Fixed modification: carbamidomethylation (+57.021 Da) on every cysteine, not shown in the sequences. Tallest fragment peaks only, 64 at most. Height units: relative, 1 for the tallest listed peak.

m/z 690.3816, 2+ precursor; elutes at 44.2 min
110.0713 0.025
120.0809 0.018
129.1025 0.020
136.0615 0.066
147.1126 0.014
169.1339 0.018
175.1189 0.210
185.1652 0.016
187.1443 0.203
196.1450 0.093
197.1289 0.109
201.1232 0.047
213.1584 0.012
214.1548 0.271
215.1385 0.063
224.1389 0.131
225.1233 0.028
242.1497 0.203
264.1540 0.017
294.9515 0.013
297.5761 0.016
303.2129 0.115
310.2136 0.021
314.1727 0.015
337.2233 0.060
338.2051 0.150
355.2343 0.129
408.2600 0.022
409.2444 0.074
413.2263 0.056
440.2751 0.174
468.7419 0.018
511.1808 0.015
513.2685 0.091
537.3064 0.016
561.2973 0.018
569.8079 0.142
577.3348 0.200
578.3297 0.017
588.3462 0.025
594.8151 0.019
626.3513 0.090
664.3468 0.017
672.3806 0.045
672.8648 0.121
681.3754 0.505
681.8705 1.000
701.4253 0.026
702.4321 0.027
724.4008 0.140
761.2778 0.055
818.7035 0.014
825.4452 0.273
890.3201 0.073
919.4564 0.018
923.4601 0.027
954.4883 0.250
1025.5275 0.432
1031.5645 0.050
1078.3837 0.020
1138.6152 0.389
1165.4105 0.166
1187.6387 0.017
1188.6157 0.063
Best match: QLLAETFHHKR, probability 99%
PTMs: none | Molecular formula: C62H98N20O16 | Precursor mass error: +1.2 ppm | Matched intensity: 79% | Cleavages seen: 10 of 10 | Source protein: tRNA (34-2'-O)-methyltransferase regulator WDR6 (WDR6, Q9NNW5) | Location: 901-911 | Precursor neutral mass: 1378.749 Da
Fragment annotation: 175.12 [y1], 303.21 [y2], 440.28 [y3], 577.33 [y4], 724.40 [y5], 825.45 [y6], 413.23 [y6²⁺], 954.49 [y7], 1025.53 [y8], 513.27 [y8²⁺], 1138.62 [y9], 569.81 [y9²⁺], 626.35 [y10²⁺], 242.15 [b2], 355.23 [b3], 468.74 [y7-H2O²⁺], 561.30 [y9-NH3²⁺], 224.14 [b2-H2O], 225.12 [b2-NH3], 337.22 [b3-H2O], 338.21 [b3-NH3], 408.26 [b4-H2O], 409.24 [b4-NH3], 537.31 [b5-H2O], 923.46 [b8-NH3], 1187.64 [b10-H2O], 1188.62 [b10-NH3], 594.82 [b10-NH3²⁺], 214.15 [a2], 681.38 [prec-H2O²⁺], 681.87 [prec-NH3²⁺], 314.17 [int LAE], 110.07 [immonium H], 120.08 [immonium F]

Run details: The sample was sourced from Homo sapiens. Fragmentation used: HCD.